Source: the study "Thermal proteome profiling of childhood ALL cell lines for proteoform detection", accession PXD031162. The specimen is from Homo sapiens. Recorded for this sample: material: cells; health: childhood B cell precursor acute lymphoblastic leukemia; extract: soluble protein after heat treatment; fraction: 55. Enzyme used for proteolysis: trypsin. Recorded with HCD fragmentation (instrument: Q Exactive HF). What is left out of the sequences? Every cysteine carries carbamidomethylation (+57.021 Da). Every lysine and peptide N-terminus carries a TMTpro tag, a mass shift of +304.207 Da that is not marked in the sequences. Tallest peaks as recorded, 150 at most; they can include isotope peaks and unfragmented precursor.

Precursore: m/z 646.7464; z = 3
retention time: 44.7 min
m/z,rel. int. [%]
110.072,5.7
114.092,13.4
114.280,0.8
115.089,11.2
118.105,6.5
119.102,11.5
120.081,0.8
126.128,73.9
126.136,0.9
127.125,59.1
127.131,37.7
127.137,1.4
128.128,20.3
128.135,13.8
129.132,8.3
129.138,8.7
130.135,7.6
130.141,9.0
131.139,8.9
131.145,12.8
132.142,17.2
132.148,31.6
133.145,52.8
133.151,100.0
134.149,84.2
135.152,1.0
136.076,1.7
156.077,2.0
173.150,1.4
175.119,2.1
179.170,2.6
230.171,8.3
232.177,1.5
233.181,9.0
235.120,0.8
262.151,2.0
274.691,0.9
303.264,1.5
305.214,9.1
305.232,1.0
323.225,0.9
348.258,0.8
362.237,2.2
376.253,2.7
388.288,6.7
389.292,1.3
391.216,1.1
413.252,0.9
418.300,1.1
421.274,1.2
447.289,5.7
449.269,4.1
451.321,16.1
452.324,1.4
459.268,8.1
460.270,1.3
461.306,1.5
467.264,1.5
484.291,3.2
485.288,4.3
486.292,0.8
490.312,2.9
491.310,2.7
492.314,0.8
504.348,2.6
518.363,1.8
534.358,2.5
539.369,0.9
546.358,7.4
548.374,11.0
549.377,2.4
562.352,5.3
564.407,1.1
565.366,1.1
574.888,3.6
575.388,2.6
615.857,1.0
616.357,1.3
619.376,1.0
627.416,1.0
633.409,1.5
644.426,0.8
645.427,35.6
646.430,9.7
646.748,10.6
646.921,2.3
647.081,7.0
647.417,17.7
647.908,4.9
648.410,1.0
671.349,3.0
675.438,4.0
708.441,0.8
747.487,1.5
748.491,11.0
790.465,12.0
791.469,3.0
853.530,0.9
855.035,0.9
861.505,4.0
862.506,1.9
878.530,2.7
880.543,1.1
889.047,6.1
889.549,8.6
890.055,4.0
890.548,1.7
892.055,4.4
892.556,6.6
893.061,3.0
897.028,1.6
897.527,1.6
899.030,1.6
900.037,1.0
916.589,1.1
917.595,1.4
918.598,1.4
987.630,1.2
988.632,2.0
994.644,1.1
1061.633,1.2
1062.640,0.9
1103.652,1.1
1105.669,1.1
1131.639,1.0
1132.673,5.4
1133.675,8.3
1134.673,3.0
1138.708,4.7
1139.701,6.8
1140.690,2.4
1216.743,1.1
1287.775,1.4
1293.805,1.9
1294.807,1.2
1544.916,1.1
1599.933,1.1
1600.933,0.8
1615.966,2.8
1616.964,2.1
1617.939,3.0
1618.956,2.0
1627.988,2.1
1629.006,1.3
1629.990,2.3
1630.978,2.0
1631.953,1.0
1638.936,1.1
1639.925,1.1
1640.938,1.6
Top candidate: GSILDAKPPK (almost certain, 99%)
Modifications: only the fixed ones; Monoisotopic mass: 1937.2131 Da; Error: +2.2 ppm; Bond coverage: 9 of 9; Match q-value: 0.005; Protein: HMG box transcription factor BBX (BBX, Q8WY36); Measured neutral mass: 1937.217 Da; Residues whose order the peaks leave open: none
Annotation: 126.128 reporter ion | 126.136 reporter ion | 127.125 reporter ion | 127.131 reporter ion | 127.137 reporter ion | 128.128 reporter ion | 128.135 reporter ion | 129.132 reporter ion | 129.138 reporter ion | 130.135 reporter ion | 130.141 reporter ion | 131.139 reporter ion | 131.145 reporter ion | 132.142 reporter ion | 132.148 reporter ion | 133.145 reporter ion | 133.151 reporter ion | 134.149 reporter ion | 135.152 reporter ion | 274.691 y2(2+) | 305.214 whole tag | 362.237 b1 | 421.274 a2 | 449.269 b2 | 451.321 y1 | 452.324 y1 isotope | 534.358 a3 | 539.369 y4(2+) | 548.374 y2 | 549.377 y2 isotope | 562.352 b3 | 574.888 y5(2+) | 575.388 y5(2+) isotope | 619.376 internal-DAK | 627.416 y3-H2O | 646.748 prec(3+) | 647.081 prec(3+) isotope | 675.438 b4 | 790.465 b5 | 791.469 b5 isotope | 861.505 b6 | 862.506 b6 isotope | 1293.805 b7 | 1294.807 b7 isotope